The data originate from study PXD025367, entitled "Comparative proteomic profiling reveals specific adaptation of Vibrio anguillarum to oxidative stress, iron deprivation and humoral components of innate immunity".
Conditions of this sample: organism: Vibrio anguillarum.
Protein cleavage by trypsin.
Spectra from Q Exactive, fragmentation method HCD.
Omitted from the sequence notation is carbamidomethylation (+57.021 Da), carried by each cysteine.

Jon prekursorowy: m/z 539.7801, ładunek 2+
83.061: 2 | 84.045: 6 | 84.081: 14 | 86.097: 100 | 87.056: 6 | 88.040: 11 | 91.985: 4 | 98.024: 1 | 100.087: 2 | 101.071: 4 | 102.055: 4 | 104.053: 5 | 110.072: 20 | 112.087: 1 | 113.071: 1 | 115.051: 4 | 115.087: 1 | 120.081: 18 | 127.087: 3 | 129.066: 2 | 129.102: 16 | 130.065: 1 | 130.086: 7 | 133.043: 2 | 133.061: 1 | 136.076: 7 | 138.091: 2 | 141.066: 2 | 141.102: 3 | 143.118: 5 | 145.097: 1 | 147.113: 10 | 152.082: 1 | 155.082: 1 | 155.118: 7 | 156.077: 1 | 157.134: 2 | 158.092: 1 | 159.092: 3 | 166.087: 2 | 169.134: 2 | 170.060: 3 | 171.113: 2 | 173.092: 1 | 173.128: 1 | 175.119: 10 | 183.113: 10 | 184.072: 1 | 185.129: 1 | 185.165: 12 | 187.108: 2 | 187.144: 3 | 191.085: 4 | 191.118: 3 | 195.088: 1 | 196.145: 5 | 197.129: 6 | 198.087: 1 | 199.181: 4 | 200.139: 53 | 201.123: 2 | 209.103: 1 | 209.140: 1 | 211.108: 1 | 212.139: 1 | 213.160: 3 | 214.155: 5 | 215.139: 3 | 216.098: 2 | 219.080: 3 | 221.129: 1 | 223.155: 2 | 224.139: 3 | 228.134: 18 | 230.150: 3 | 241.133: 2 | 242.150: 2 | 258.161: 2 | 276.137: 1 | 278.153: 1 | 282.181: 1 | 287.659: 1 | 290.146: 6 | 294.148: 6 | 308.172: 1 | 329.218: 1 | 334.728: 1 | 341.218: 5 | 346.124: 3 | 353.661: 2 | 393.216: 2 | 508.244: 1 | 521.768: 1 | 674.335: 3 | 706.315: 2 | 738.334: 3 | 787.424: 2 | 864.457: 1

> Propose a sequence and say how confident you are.
NLITEDVM(ox)K, fairly high

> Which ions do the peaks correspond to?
{"147.113": "y1", "294.148": "y2", "393.216": "y3", "508.244": "y4", "738.334": "y6", "228.134": "b2", "341.218": "b3", "129.102": "y1-H2O", "130.086": "y1-NH3", "230.150": "y2-CH4SO", "276.137": "y2-H2O", "329.218": "y3-CH4SO", "674.335": "y6-CH4SO", "787.424": "y7-CH4SO", "211.108": "b2-NH3", "87.056": "a1", "200.139": "a2", "187.144": "internal-IT-CO", "197.129": "internal-IT-H2O", "215.139": "internal-IT", "346.124": "internal-TED", "84.045": "Imm-E-H2O", "84.081": "Imm-K-NH3", "86.097": "Imm-L/I", "88.040": "Imm-D", "102.055": "Imm-E", "104.053": "Imm-M"}

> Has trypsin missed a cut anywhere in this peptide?
None.